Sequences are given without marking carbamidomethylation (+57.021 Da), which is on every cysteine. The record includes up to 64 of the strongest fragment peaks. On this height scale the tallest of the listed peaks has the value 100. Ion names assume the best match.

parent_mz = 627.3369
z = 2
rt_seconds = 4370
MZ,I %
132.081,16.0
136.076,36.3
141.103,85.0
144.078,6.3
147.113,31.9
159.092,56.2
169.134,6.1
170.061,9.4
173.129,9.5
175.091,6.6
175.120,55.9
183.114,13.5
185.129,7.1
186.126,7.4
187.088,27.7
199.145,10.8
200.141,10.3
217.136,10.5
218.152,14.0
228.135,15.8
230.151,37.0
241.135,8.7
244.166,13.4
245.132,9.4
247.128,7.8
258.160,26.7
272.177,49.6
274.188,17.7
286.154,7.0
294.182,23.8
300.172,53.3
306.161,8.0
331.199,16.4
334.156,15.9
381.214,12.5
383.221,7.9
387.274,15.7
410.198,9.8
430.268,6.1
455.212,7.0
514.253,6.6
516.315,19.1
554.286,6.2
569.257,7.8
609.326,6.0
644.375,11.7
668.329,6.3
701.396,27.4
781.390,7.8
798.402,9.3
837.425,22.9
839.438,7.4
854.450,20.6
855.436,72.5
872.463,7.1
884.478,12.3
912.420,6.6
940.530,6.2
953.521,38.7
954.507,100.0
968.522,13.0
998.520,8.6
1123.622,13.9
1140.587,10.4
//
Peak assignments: 175.120 -> y1 | 274.188 -> y2 | 387.274 -> y3 | 516.315 -> y4 | 644.375 -> y5 | 701.396 -> y6 | 855.436 -> y8 | 954.507 -> y9 | 1140.587 -> y10 | 300.172 -> b2 | 781.390 -> y7-NH3 | 837.425 -> y8-H2O | 272.177 -> a2 | 258.160 -> internal WV-CO | 286.154 -> internal WV | 159.092 -> Imm-W
Suggested sequence: LWVGN(-nh3)GQEIVR (0.75)

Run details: The sample was sourced from Bombyx mori. Proteins were digested with trypsin. The measurements used Orbitrap Exploris 480 as the mass spectrometer and HCD for fragmentation.